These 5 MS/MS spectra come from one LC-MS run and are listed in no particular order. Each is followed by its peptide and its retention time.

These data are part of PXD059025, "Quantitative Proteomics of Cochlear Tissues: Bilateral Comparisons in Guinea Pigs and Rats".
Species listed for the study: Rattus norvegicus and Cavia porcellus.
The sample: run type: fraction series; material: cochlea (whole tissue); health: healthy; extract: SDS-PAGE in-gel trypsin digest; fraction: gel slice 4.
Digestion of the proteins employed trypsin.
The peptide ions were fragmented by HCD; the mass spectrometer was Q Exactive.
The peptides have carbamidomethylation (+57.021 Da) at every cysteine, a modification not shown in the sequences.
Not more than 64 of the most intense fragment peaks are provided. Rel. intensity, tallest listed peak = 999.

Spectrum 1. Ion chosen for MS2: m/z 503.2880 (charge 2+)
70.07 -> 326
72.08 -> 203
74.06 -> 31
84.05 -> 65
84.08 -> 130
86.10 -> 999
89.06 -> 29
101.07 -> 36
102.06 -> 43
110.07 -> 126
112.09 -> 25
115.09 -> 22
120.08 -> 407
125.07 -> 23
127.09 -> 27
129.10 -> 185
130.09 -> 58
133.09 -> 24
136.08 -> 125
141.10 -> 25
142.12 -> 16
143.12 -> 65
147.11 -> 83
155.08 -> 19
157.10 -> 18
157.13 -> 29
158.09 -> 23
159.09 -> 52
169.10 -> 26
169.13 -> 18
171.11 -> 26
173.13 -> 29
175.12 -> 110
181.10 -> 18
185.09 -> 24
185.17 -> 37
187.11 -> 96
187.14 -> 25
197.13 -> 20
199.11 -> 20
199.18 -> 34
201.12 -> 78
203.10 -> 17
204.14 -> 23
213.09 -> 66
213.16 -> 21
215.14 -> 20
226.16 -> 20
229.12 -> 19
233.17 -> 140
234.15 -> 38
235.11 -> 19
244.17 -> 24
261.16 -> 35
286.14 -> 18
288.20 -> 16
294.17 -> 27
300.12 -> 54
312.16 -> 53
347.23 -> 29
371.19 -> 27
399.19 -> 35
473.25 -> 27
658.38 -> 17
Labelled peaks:
m/z 70.07: Imm-P
m/z 72.08: Imm-V
m/z 84.08: Imm-K-NH3
m/z 86.10: Imm-L/I
m/z 120.08: Imm-F
m/z 129.10: y1-H2O
m/z 130.09: y1-NH3
m/z 147.11: y1
m/z 157.10: SP-CO internal
m/z 173.13: LS-CO internal
m/z 185.09: SP internal
m/z 185.17: VL-CO internal
m/z 201.12: LS internal
m/z 213.09: PD internal
m/z 213.16: VL internal
m/z 215.14: y4-NH3++
m/z 233.17: a2
m/z 234.15: y2
m/z 261.16: b2
m/z 300.12: SPD internal
m/z 312.16: PDV internal
m/z 347.23: y3
m/z 399.19: SPDV internal
m/z 658.38: y6
What it could be:
1. IFSPDVLSK (near certain, 99%)
Retention time: 29.7 min

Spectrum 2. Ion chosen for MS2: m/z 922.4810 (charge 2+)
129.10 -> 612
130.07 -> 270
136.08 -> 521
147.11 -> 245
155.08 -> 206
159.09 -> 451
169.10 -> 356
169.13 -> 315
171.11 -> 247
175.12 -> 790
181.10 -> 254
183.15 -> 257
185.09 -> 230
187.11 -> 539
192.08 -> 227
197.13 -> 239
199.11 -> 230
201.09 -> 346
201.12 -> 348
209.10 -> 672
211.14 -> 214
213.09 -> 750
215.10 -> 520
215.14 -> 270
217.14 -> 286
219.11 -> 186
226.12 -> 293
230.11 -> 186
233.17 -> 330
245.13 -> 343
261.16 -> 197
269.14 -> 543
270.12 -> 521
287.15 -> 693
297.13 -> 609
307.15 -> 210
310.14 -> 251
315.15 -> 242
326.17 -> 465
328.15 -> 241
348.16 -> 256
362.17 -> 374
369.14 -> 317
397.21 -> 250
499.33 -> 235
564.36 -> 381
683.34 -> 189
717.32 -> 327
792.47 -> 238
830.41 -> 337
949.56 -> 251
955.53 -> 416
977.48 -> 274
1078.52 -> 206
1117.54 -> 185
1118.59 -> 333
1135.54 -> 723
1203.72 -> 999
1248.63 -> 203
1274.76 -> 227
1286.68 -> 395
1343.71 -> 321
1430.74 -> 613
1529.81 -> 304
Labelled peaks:
m/z 136.08: Imm-Y
m/z 159.09: Imm-W
m/z 175.12: y1
m/z 226.12: GPA internal
m/z 287.15: a2
m/z 297.13: b2-H2O
m/z 315.15: b2
m/z 564.36: y4
m/z 792.47: y6
m/z 955.53: y7
m/z 1118.59: y8
m/z 1286.68: y10
m/z 1343.71: y11
m/z 1430.74: y12
m/z 1529.81: y13
What it could be:
1. QWVSGPAYYVEYLIR (near certain, 99%)
Retention time: 45.8 min

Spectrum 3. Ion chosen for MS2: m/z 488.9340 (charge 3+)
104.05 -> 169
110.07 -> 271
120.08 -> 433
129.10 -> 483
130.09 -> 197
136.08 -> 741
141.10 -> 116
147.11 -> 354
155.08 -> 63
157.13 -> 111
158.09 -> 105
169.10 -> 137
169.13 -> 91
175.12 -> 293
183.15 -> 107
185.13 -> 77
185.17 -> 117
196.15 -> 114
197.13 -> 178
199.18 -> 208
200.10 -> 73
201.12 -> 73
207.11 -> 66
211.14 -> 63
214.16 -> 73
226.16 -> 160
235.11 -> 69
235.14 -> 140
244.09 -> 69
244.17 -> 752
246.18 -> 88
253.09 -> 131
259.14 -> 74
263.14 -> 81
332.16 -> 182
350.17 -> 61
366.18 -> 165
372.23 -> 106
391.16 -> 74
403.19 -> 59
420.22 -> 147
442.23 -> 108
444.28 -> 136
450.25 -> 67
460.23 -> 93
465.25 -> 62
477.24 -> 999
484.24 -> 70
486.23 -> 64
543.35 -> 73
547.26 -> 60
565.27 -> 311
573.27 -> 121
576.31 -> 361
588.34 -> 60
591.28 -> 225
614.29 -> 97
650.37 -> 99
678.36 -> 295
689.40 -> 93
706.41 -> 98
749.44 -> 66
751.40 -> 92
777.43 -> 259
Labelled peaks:
m/z 104.05: Imm-M
m/z 129.10: y1-H2O
m/z 130.09: y1-NH3
m/z 136.08: Imm-Y
m/z 147.11: y1
m/z 226.16: y2-H2O
m/z 244.17: y2
m/z 332.16: PAY internal
m/z 350.17: YVS internal
m/z 442.23: b4-H2O
m/z 444.28: y4
m/z 543.35: y5
m/z 573.27: b5-H2O
m/z 591.28: b5
m/z 706.41: y6
What it could be:
1. KTETMPAYVSLPK (near certain, 99%)
Retention time: 27.9 min

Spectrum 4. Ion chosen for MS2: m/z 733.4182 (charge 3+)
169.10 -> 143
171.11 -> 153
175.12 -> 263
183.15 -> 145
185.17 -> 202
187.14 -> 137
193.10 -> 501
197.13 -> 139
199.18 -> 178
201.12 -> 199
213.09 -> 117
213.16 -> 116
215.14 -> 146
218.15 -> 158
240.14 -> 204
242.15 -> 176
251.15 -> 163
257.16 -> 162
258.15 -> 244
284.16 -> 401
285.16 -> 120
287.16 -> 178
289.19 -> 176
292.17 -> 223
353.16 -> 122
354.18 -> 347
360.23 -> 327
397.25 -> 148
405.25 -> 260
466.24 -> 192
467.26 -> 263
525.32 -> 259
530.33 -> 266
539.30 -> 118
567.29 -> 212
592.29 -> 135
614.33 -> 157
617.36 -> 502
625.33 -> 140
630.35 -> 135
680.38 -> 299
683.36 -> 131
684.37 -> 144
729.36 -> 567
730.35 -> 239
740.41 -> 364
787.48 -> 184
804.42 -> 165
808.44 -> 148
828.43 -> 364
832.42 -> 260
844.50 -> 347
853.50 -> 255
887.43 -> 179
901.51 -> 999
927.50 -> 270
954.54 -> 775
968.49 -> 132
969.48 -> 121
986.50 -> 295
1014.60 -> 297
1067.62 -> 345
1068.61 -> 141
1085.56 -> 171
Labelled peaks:
m/z 201.12: y2-NH3
m/z 218.15: y2
m/z 240.14: GIS-H2O internal
m/z 242.15: GLA internal
m/z 258.15: GIS internal
m/z 285.16: IGGG internal
m/z 289.19: y3
m/z 354.18: PAGQ internal
m/z 360.23: y4
m/z 467.26: PAGQI internal
m/z 530.33: y6
m/z 614.33: PAGQIF internal
m/z 617.36: y7
m/z 625.33: b7
m/z 787.48: y9
m/z 844.50: y10
m/z 887.43: b9
m/z 901.51: y11
m/z 968.49: b10-H2O
m/z 969.48: b10-NH3
m/z 986.50: b10
m/z 1014.60: y12
m/z 1085.56: b11
What it could be:
1. ASPAGQIFDVVVIGGGISGLAAAK (near certain, 99%)
Retention time: 47.3 min

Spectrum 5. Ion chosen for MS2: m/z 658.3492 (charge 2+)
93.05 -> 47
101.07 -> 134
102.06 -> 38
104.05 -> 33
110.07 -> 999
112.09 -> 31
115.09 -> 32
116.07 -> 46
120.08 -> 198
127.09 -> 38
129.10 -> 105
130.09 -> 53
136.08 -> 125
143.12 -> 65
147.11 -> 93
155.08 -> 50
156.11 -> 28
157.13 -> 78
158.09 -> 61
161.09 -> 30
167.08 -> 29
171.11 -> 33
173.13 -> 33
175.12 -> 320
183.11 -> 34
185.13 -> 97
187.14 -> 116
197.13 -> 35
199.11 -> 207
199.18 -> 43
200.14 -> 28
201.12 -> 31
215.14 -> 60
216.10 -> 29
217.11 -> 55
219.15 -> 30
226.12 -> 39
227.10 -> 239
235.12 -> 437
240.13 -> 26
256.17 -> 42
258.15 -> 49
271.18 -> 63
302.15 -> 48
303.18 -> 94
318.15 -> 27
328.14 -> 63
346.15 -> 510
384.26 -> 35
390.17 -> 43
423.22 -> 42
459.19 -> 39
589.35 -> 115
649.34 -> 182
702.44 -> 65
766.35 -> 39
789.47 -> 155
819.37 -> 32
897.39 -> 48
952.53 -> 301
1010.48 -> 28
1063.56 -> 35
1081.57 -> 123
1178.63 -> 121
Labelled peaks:
m/z 102.06: Imm-E
m/z 104.05: Imm-M
m/z 110.07: Imm-H
m/z 112.09: Imm-R-NH3
m/z 136.08: Imm-Y
m/z 143.12: IG-CO internal
m/z 158.09: y1-NH3
m/z 171.11: IG internal
m/z 173.13: SI-CO internal
m/z 175.12: y1
m/z 183.11: SI-H2O internal
m/z 199.11: PE-CO internal
m/z 201.12: SI internal
m/z 217.11: b2-H2O
m/z 227.10: PE internal
m/z 235.12: b2
m/z 240.13: SIG-H2O internal
m/z 258.15: SIG internal
m/z 271.18: y2-NH3
m/z 302.15: IGM internal
m/z 346.15: b3-H2O
m/z 384.26: y3-NH3
m/z 390.17: PEY internal
m/z 589.35: y5
m/z 649.34: p-H2O++
m/z 702.44: y6
m/z 766.35: b7-H2O
m/z 789.47: y7
m/z 897.39: b8-H2O
m/z 952.53: y8
m/z 1010.48: b9-H2O
m/z 1063.56: y9-H2O
m/z 1081.57: y9
m/z 1178.63: y10
What it could be:
1. HPEYSIGMLLR (near certain, 99%)
Retention time: 32.5 min